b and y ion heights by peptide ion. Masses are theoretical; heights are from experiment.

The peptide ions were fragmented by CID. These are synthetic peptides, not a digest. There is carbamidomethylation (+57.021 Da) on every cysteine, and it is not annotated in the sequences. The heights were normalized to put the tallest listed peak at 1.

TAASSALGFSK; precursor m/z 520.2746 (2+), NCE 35
173.092 : 0.270 <b2>
234.145 : 0.090 <y2>
244.129 : 0.150 <b3>
331.161 : 0.080 <b4>
381.213 : 0.090 <y3>
418.193 : 0.050 <b5>
434.232 : 0.100 <y9^2>
438.235 : 0.260 <y4>
469.751 : 0.020 <y10^2>
489.230 : 0.100 <b6>
551.319 : 0.190 <y5>
602.314 : 0.100 <b7>
622.356 : 0.170 <y6>
659.336 : 0.040 <b8>
709.388 : 0.240 <y7>
796.420 : 0.440 <y8>
806.404 : 0.080 <b9>
867.457 : 1.000 <y9>
893.436 : 0.020 <b10>
938.494 : 0.020 <y10>

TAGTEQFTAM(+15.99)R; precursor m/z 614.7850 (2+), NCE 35
175.119 : 0.080 <y1>
230.114 : 0.093 <b3>
321.157 : 0.013 <y5^2>
322.154 : 0.147 <y2>
331.161 : 0.107 <b4>
385.187 : 0.067 <y6^2>
393.191 : 0.413 <y3>
449.708 : 0.053 <y7^2>
460.204 : 0.173 <b5>
494.239 : 0.867 <y4>
500.232 : 0.147 <y8^2>
528.743 : 1.000 <y9^2>
564.261 : 0.187 <y10^2>
588.262 : 0.400 <b6>
641.308 : 0.787 <y5>
735.331 : 0.173 <b7>
769.366 : 0.720 <y6>
836.378 : 0.133 <b8>
898.409 : 0.507 <y7>
907.416 : 0.053 <b9>
999.456 : 0.067 <y8>
1054.451 : 0.133 <b10>
1056.478 : 0.387 <y9>

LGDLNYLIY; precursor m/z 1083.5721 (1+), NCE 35
399.224 : 0.030 <b4>
513.267 : 0.050 <b5>
676.330 : 0.170 <b6>
685.356 : 0.040 <y5>
789.414 : 0.520 <b7>
902.498 : 1.000 <b8>

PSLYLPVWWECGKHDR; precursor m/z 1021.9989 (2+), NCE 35
298.176 : 0.020 <b3>
427.205 : 0.050 <y3>
461.239 : 0.080 <b4>
555.300 : 0.020 <y4>
574.324 : 0.130 <b5>
612.321 : 0.040 <y5>
637.280 : 0.020 <y9^2>
671.376 : 0.020 <b6>
735.341 : 0.150 <y11^2>
770.445 : 0.040 <b7>
772.352 : 0.100 <y6>
791.883 : 0.060 <y12^2>
873.414 : 0.170 <y13^2>
877.430 : 0.020 <b14^2>
901.394 : 0.110 <y7>
929.956 : 0.030 <y14^2>
956.524 : 0.060 <b8>
973.473 : 0.030 <y15^2>
1087.474 : 0.210 <y8>
1142.603 : 0.040 <b9>
1271.646 : 0.040 <b10>
1273.553 : 0.220 <y9>
1372.621 : 0.030 <y10>
1431.677 : 0.010 <b11>
1469.674 : 1.000 <y11>
1582.758 : 0.110 <y12>
1616.793 : 0.050 <b13>
1745.822 : 0.010 <y13>
1868.879 : 0.060 <b15>

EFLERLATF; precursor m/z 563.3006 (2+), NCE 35
166.086 : 0.179 <y1>
267.134 : 1.000 <y2>
277.118 : 0.119 <b2>
338.171 : 0.119 <y3>
390.202 : 0.090 <b3>
425.245 : 0.134 <y7^2>
430.237 : 0.075 <b7^2>
451.255 : 0.090 <y4>
480.761 : 0.627 <b8^2>
498.779 : 0.119 <y8^2>
519.245 : 0.463 <b4>
607.356 : 0.358 <y5>
675.346 : 0.090 <b5>
736.399 : 0.313 <y6>
788.430 : 0.239 <b6>
849.483 : 0.373 <y7>
859.467 : 0.821 <b7>
960.515 : 0.373 <b8>

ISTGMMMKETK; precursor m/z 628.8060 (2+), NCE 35
201.123 : 0.035 <b2>
248.160 : 0.316 <y2>
302.171 : 0.790 <b3>
359.193 : 0.105 <b4>
377.203 : 0.123 <y3>
384.193 : 0.035 <y6^2>
440.708 : 0.018 <b8^2>
449.713 : 0.035 <y7^2>
478.224 : 0.123 <y8^2>
490.233 : 0.105 <b5>
505.298 : 0.246 <y4>
528.748 : 1.000 <y9^2>
555.753 : 0.088 <b10^2>
572.264 : 0.562 <y10^2>
621.273 : 0.105 <b6>
636.339 : 0.070 <y5>
752.314 : 0.123 <b7>
767.379 : 0.351 <y6>
880.409 : 0.088 <b8>
898.419 : 0.175 <y7>
955.441 : 0.281 <y8>
1009.452 : 0.631 <b9>
1056.489 : 0.228 <y9>
1110.499 : 0.211 <b10>
1143.521 : 0.088 <y10>

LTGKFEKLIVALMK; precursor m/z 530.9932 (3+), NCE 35
215.139 : 0.071 <b2>
278.153 : 0.024 <y2>
337.717 : 0.024 <y6^2>
338.687 : 0.012 <b6^2>
391.237 : 0.035 <y3>
394.259 : 0.094 <y7^2>
400.255 : 0.035 <b4>
402.734 : 0.035 <b7^2>
458.307 : 0.059 <y8^2>
459.276 : 0.247 <b8^2>
462.274 : 0.129 <y4>
515.818 : 0.177 <b9^2>
522.828 : 0.118 <y9^2>
547.324 : 0.012 <b5>
561.343 : 0.412 <y5>
565.353 : 0.047 <b10^2>
596.362 : 0.094 <y10^2>
600.871 : 0.047 <b11^2>
657.413 : 0.082 <b12^2>
660.410 : 0.047 <y11^2>
674.427 : 0.376 <y6>
676.366 : 0.129 <b6>
688.920 : 1.000 <y12^2>
722.933 : 0.035 <b13^2>
739.444 : 0.588 <y13^2>
787.511 : 0.165 <y7>
804.461 : 0.165 <b7>
915.606 : 0.035 <y8>
917.545 : 0.047 <b8>

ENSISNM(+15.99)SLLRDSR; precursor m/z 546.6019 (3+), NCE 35
262.151 : 0.050 <y2>
323.685 : 0.010 <y5^2>
380.227 : 0.070 <y6^2>
423.743 : 0.030 <y7^2>
497.261 : 0.040 <y8^2>
554.282 : 0.080 <y9^2>
597.798 : 1.000 <y10^2>
654.340 : 0.070 <y11^2>
688.827 : 0.040 <b12^2>
697.856 : 0.110 <y12^2>

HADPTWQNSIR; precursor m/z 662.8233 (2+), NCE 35
209.103 : 0.110 <b2>
288.203 : 0.010 <y2>
324.130 : 0.210 <b3>
489.278 : 0.030 <y4>
501.262 : 0.040 <y8^2>
522.231 : 0.010 <b5>
558.775 : 0.020 <y9^2>
617.337 : 0.060 <y5>
708.310 : 0.020 <b6>
803.416 : 0.040 <y6>
836.369 : 0.020 <b7>
904.464 : 0.020 <y7>
1001.516 : 1.000 <y8>
1116.543 : 0.500 <y9>
1150.528 : 0.020 <b10>
1187.580 : 0.110 <y10>

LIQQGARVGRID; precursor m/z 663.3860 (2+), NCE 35
227.175 : 0.020 <b2>
355.234 : 0.040 <b3>
422.243 : 0.020 <y8^2>
460.251 : 0.060 <y4>
483.293 : 0.030 <b4>
486.273 : 0.030 <y9^2>
540.314 : 1.000 <b5>
550.302 : 0.090 <y10^2>
559.320 : 0.090 <y5>
596.867 : 0.250 <b11^2>
606.844 : 0.160 <y11^2>
767.452 : 0.070 <b7>
843.480 : 0.010 <y8>
866.521 : 0.040 <b8>
923.542 : 0.020 <b9>

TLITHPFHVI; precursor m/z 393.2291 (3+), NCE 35
215.139 : 0.110 <b2>
306.679 : 0.020 <y5^2>
375.208 : 0.030 <y6^2>
425.732 : 0.050 <y7^2>
474.259 : 0.010 <b8^2>
482.274 : 1.000 <y8^2>
523.793 : 0.020 <b9^2>
538.816 : 0.030 <y9^2>